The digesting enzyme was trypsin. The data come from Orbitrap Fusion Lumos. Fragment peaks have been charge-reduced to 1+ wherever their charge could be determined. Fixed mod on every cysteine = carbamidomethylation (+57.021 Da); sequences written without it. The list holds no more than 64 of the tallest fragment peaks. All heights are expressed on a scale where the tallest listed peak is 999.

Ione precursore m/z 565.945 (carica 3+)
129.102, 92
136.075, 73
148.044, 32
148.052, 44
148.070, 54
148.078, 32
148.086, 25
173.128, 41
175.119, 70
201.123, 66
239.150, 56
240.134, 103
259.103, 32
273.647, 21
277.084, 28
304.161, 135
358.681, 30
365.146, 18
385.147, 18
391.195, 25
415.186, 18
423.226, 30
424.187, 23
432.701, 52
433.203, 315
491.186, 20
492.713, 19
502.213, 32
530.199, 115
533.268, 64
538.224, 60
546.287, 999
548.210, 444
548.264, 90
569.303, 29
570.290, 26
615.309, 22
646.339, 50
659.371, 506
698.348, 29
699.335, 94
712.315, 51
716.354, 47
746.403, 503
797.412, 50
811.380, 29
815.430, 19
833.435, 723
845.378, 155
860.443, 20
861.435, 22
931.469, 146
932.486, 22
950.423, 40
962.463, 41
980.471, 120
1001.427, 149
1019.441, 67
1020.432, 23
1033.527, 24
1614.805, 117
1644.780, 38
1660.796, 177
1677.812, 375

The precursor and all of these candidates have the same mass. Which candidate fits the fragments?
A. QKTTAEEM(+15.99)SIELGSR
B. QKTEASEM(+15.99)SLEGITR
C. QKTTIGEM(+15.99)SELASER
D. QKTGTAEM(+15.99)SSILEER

QKTGTAEM(+15.99)SSILEER, choice D.

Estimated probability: 99%
Matched peaks:
173.13	int. SI-CO
175.12	y1
201.12	int. SI
239.15	b2-H2O
240.13	b2-NH3
273.65	y4++
277.08	int. EM(+15.99)
304.16	y2
358.68	b7++
433.20	y3
546.29	y4
569.30	b6-H2O
570.29	b6-NH3
659.37	y5
698.35	b7-H2O
699.34	b7-NH3
716.35	b7
746.40	y6
815.43	y7-H2O
833.44	y7
845.38	b8-H2O
950.42	b9
962.46	y8-H2O
980.47	y8
1019.44	b10-H2O
1020.43	b10-NH3